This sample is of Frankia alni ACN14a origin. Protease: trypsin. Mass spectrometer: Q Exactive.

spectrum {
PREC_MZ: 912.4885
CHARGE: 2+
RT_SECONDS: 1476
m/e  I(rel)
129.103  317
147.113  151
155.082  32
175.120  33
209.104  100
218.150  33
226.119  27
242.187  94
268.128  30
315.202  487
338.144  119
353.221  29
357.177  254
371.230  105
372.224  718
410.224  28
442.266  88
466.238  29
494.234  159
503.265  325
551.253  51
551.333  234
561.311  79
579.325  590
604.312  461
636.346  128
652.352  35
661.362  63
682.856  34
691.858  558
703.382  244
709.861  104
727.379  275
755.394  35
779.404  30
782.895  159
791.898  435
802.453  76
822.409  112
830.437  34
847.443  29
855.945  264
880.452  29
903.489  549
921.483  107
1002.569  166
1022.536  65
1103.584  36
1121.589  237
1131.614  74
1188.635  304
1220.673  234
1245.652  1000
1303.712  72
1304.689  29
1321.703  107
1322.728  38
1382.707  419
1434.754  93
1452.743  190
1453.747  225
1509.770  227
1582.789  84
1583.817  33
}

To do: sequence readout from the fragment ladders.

The uncharged mass of the precursor at m/z 912.4885 (2+) is 1822.962 Da.

Beginning at water plus a proton (19.018), read the y ions from the C-terminus:
y1 147.113: +128.095 = K
y2 218.150: +71.037 = A
y3 315.202: +97.052 = P
y4 372.224: +57.022 = G
y5 503.265: +131.041 = M
y6 604.312: +101.047 = T
y7 703.382: +99.070 = V
y8 802.453: +99.071 = V
y9 903.489: +101.036 = T
y10 1002.569: +99.080 = V
y11 1131.614: +129.045 = E
y12 1188.635: +57.021 = G
y13 1245.652: +57.017 = G
y14 1382.707: +137.055 = H
y15 1453.747: +71.040 = A
y16 1582.789: +129.042 = E
From the last y ion up to MH+: 241.18 = a gap (could be K + L/I, in either order)

b-ion ladder, read starting at the N-terminus, from a single proton (1.007):
b2 242.187: +241.180 = a gap (could be K + L/I, in either order)
b3 371.230: +129.043 = E
b4 442.266: +71.036 = A
b5 579.325: +137.059 = H
b6 636.346: +57.021 = G
b 822.409: +186.063 = a gap (could be W, or A + D, or E + G, in either order)
b 921.483: +99.074 = V
b 1022.536: +101.053 = T
b 1121.589: +99.053 = V
b 1220.673: +99.084 = V
b 1321.703: +101.030 = T
b 1452.743: +131.040 = M
b 1509.770: +57.027 = G
From the last b ion to the whole peptide (MH+, less water): 296.19 = unidentified residues

These steps get as far as [241.180]EAHGGEVTVVTMGPAK, leaving the gaps open.

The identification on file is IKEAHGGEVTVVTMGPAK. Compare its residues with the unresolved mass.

- IK: calculated 241.179, observed 241.180
Calculated mass 1822.961 Da; observed 1822.962 Da.

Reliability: 99%
Matched peaks: 129.10: y_1-H2O | 147.11: y_1 | 155.08: GP internal | 209.10: AH internal | 218.15: y_2 | 226.12: GPA internal | 242.19: b_2 | 315.20: y_3 | 338.14: EAH internal | 353.22: b_3-H2O | 371.23: b_3 | 372.22: y_4 | 442.27: b_4 | 466.24: KEAH internal | 503.27: y_5 | 551.33: a_5 | 579.33: b_5 | 604.31: y_6 | 636.35: b_6 | 652.35: b_13-H2O++ | 661.36: b_13++ | 682.86: y_14-H2O++ | 691.86: y_14++ | 703.38: y_7 | 727.38: y_15++ | 755.39: b_15++ | 782.90: y_16-H2O++ | 791.90: y_16++ | 802.45: y_8 | 822.41: b_8 | 830.44: b_17-H2O++ | 847.44: y_17-NH3++ | 855.95: y_17++ | 903.49: y_9 | 921.48: b_9 | 1002.57: y_10 | 1022.54: b_10 | 1103.58: b_11-H2O | 1121.59: b_11 | 1131.61: y_11 | 1188.64: y_12 | 1220.67: b_12 | 1245.65: y_13 | 1303.71: b_13-H2O | 1304.69: b_13-NH3 | 1321.70: b_13 | 1382.71: y_14 | 1434.75: b_14-H2O | 1452.74: b_14 | 1453.75: y_15 | 1509.77: b_15 | 1582.79: y_16